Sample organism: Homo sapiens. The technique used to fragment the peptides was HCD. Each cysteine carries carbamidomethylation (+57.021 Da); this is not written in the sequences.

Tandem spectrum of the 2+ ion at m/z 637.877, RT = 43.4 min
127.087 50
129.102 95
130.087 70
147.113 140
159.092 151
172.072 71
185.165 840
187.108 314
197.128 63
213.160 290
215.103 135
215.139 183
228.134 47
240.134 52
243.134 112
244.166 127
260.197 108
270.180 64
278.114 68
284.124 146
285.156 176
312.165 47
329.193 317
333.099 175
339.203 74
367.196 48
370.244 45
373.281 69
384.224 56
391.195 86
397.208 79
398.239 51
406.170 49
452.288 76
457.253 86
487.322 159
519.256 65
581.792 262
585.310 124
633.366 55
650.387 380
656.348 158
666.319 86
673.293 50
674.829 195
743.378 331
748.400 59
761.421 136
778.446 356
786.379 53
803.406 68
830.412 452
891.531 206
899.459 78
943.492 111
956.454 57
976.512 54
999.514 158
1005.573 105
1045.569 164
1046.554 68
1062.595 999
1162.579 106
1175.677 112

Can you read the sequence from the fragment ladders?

The precursor appears at m/z 637.877 with charge 2+; its neutral mass is 1273.739 Da.

Take water plus a proton (19.018) as the start and read the y series from the C-terminus:
y1 147.113: +128.095 = K
y2 260.197: +113.084 = L/I
y3 373.281: +113.084 = L/I
y4 487.322: +114.041 = N
y5 650.387: +163.065 = Y
y6 778.446: +128.059 = Q
y7 891.531: +113.085 = L/I
y8 1005.573: +114.042 = N
y9 1062.595: +57.022 = G
y10 1175.677: +113.082 = L/I
The last y ion falls 99.07 short of MH+, which corresponds to V

From a start of one proton (1.007), the b ions read from the N-terminal end:
b2 213.160: +212.153 = a gap consistent with L/I + V
b3 270.180: +57.020 = G
b4 384.224: +114.044 = N

The peptide assignment is VLGNLQYNLLK, for which the calculated mass is 1273.739 Da. Telling L from I takes more than these masses.

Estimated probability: 0.99
Fragment annotation: [(147.113, "y1"), (260.197, "y2"), (373.281, "y3"), (487.322, "y4"), (650.387, "y5"), (778.446, "y6"), (891.531, "y7"), (1005.573, "y8"), (1062.595, "y9"), (1175.677, "y10"), (213.160, "b2"), (270.180, "b3"), (384.224, "b4"), (129.102, "y1-H2O"), (130.087, "y1-NH3"), (633.366, "y5-NH3"), (761.421, "y6-NH3"), (1045.569, "y9-NH3"), (367.196, "b4-NH3"), (185.165, "a2"), (172.072, "internal GN"), (228.134, "internal NL"), (278.114, "internal YN"), (285.156, "internal LGN"), (391.195, "internal YNL"), (398.239, "internal LGNL"), (406.170, "internal QYN"), (519.256, "internal NLQY")]